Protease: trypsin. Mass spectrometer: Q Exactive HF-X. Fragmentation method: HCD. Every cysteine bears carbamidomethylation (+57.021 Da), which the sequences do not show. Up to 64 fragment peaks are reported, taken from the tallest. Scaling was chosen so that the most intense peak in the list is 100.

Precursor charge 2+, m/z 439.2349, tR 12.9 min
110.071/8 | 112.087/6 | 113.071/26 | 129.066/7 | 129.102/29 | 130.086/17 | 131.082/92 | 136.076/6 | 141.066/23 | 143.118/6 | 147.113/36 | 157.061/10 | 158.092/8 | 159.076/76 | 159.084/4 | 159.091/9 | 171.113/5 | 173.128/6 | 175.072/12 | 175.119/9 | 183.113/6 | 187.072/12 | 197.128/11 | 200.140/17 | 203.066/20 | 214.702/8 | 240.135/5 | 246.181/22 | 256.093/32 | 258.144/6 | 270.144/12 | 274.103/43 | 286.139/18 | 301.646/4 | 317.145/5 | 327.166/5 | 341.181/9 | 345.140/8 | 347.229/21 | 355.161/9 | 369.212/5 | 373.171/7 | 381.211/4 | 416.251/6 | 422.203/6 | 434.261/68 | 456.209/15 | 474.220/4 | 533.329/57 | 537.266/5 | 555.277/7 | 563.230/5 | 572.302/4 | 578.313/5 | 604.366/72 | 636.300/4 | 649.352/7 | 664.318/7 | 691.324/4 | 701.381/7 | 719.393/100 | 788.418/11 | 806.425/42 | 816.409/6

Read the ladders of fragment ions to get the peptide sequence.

Precursor m/z = 439.2349, charge = 2+, neutral mass = 876.455 Da.

y-ion ladder, read starting at the C-terminus, from H2O plus a proton (19.018):
y1 147.113: +128.095 = K
y2 246.181: +99.068 = V
y3 347.229: +101.048 = T
y4 434.261: +87.032 = S
y5 533.329: +99.068 = V
y6 604.366: +71.037 = A
y7 719.393: +115.027 = D
y8 806.425: +87.032 = S
MH+ exceeds the last y ion by 71.04, corresponding to A

Take a proton (1.007) as the start and read the b series from the N-terminus:
b2 159.076: +158.069 = a gap, perhaps A + S, or G + T
b3 274.103: +115.027 = D
b4 345.140: +71.037 = A

The matching sequence is ASDAVSTVK, which has a calculated mass of 876.455 Da.

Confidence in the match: secure
What each peak is: 719.393 [y7] | 131.082 [a2] | 159.076 [b2] | 604.366 [y6] | 434.261 [y4] | 533.329 [y5] | 274.103 [b3] | 806.425 [y8] | 147.113 [y1] | 256.093 [b3-H2O] | 129.102 [y1-H2O] | 141.066 [b2-H2O] | 246.181 [y2] | 347.229 [y3] | 203.066 [internal-SD] | 286.139 [internal-DAV] | 130.086 [y1-NH3] | 187.072 [internal-DA] | 175.072 [internal-SD-CO] | 788.418 [y8-H2O] | 345.140 [b4] | 373.171 [internal-SDAV] | 701.381 [y7-H2O] | 416.251 [y4-H2O] | 258.144 [internal-AVS] | 143.118 [internal-AV-CO] | 171.113 [internal-AV] | 240.135 [internal-AVS-H2O] | 317.145 [a4]